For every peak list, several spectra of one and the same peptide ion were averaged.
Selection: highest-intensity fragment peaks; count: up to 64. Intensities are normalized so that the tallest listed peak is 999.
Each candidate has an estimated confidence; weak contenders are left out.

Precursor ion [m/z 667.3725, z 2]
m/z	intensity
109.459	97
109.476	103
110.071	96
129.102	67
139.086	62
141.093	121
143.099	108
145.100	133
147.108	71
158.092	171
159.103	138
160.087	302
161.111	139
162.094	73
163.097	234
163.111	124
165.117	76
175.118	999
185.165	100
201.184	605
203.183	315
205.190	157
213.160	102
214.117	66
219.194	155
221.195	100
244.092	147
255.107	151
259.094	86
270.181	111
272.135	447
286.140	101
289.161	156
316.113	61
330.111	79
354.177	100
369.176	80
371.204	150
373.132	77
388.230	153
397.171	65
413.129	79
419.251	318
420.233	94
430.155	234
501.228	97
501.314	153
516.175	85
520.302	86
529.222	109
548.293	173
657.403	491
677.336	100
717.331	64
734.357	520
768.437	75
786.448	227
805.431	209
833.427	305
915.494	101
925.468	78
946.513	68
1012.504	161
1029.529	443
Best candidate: (itraq8)-NEEGVIVNR
How sure: almost certain, 99%
Mods: an iTRAQ 8-plex tag on the N-terminus
Elemental formula: C49[13C]7H96N17[15N]O19
Explained intensity: 51%
Species: Arabidopsis thaliana
Stretches of unproven order: none
Explained peaks:
109.459	97	none
109.476	103	none
110.071	96	none
129.102	67	none
139.086	62	none
141.093	121	none
143.099	108	none
145.100	133	none
147.108	71	none
158.092	171	y1-NH3
159.103	138	none
160.087	302	none
161.111	139	none
162.094	73	none
163.097	234	none
163.111	124	none
165.117	76	none
175.118	999	y1
185.165	100	int(VI-CO)
201.184	605	none
203.183	315	none
205.190	157	none
213.160	102	int(VI)
214.117	66	int(VN)
219.194	155	none
221.195	100	none
244.092	147	none
255.107	151	none
259.094	86	int(EE)
270.181	111	int(GVI)
272.135	447	y2-NH3
286.140	101	int(EGV)
289.161	156	y2
316.113	61	int(EEG)
330.111	79	none
354.177	100	none
369.176	80	none
371.204	150	y3-NH3
373.132	77	none
388.230	153	y3
397.171	65	none
413.129	79	none
419.251	318	b1
420.233	94	none
430.155	234	none
501.228	97	none
501.314	153	y4
516.175	85	none
520.302	86	a2
529.222	109	none
548.293	173	b2
657.403	491	y6
677.336	100	b3
717.331	64	b4-NH3
734.357	520	b4
768.437	75	y7-H2O
786.448	227	y7
805.431	209	a5
833.427	305	b5
915.494	101	y8
925.468	78	none
946.513	68	b6
1012.504	161	none
1029.529	443	none

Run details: The specimen is from Arabidopsis thaliana. Ion dissociation was performed by HCD.